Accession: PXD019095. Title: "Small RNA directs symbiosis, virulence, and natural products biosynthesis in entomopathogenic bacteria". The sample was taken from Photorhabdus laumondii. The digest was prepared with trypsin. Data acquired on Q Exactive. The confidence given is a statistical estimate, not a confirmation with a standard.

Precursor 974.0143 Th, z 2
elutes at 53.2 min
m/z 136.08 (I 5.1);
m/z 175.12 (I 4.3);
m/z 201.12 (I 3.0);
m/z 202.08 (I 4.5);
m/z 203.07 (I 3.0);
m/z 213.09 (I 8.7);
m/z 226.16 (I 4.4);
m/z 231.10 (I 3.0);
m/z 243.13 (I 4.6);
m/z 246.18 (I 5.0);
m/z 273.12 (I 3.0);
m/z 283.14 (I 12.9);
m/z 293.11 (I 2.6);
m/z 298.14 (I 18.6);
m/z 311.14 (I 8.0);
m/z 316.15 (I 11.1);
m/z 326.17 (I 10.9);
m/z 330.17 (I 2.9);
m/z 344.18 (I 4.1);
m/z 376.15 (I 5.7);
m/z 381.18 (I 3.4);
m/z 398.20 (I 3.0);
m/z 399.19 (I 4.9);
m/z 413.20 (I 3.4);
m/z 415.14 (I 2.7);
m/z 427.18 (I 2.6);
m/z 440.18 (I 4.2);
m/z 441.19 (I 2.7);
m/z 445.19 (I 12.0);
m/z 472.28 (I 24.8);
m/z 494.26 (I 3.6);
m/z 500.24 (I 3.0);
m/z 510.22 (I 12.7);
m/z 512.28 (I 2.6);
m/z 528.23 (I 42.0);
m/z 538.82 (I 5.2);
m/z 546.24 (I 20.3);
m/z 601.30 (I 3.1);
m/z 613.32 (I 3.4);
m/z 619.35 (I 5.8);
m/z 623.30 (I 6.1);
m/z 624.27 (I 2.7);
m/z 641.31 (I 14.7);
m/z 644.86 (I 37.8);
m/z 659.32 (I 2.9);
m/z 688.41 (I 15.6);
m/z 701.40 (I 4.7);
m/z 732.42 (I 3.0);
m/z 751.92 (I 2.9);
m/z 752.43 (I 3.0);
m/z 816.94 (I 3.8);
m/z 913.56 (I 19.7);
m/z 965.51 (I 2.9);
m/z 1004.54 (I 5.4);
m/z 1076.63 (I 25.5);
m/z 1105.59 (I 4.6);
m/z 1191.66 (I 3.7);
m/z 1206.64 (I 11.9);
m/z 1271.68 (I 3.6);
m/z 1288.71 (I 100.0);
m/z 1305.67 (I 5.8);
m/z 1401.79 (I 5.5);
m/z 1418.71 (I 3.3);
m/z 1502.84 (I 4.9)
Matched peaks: y1 +R = 175.12, y6 = 688.41, y8 +PK = 913.56, y9 +Y = 1076.63, y9++ = 538.82, y10 +D = 1191.66, y11 +P = 1288.71, y11++ = 644.86, y12 +I = 1401.79, y12++ = 701.40, y13 +T = 1502.84, y13++ = 751.92, b2 +DS = 203.07, b3 +I = 316.15, b4 +E = 445.19, b5 +T = 546.24, b6 +I = 659.32, y11-NH3 = 1271.68, b3-H2O = 298.14, b4-H2O = 427.18, b5-H2O = 528.23, b6-H2O = 641.31, prec-NH3++ = 965.51, internal SI = 201.12, internal PD = 213.09, internal PK = 226.16, internal ET = 231.10, internal IE = 243.13, internal IPD = 326.17, internal SIE = 330.17, internal IET = 344.18, internal PDY = 376.15, internal PDYPK = 601.30, Imm-Y = 136.08, y13++ isotope = 752.43
Proposed sequence: DSIETIPDYPKPGVLFR
Assignment confidence: secure
PTMs: none | Precursor error: -0.5 ppm | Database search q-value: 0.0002 | From protein: Adenine phosphoribosyltransferase (apt, Q7N0N9) | Species: Photorhabdus laumondii
Further peaks fit a co-eluting peptide: FYETTVTTGSQLFPEVK/2 at m/z 973.99, with y2 = 246.18, b2 = 311.14, b3 = 440.18, y4 = 472.28, y5 = 619.35, y6 = 732.42, y9 = 1004.54, y10 = 1105.59, y11 = 1206.64